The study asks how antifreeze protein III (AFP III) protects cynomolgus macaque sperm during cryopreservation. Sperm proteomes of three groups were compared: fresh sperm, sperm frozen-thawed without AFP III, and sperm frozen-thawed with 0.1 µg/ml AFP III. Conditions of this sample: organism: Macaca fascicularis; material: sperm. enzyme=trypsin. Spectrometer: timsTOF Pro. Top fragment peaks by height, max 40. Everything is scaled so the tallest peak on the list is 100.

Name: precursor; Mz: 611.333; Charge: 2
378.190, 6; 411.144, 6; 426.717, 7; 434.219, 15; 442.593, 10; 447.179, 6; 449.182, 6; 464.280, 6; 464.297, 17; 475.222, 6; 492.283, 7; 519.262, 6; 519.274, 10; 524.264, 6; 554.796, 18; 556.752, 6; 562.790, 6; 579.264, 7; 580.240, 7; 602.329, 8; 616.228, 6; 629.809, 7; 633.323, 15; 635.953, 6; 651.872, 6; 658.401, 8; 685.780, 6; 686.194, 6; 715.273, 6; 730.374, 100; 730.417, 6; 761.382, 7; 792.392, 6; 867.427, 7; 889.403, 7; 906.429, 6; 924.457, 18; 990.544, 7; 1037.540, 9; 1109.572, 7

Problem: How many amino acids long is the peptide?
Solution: A total of 13 residues.

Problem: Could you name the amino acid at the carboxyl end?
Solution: R = arginine.

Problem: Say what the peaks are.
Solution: {"633.323": "y(7)", "730.374": "y(8)", "867.427": "y(9)", "434.219": "y(9)++", "924.457": "y(10)", "1037.540": "y(11)", "519.274": "y(11)++", "554.796": "y(12)++", "492.283": "b(5)", "906.429": "y(10)-H2O", "602.329": "parent-H2O++"}

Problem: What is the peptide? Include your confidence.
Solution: IALGHPLGGSGSR
Certainty: very strong